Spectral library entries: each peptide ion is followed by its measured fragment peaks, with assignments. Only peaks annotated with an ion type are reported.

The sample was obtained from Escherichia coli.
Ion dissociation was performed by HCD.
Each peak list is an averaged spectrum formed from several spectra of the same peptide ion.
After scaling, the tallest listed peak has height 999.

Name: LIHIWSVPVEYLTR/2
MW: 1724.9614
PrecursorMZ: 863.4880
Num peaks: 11
136.076 146 imm. Y
175.121 94 y1
199.180 57 a2
346.227 80 b3-H2O
364.237 999 b3
477.323 145 b4
552.317 78 y4
877.482 332 y7
1063.595 302 y9
1249.670 619 y10
1362.742 223 y11
Conf.: very high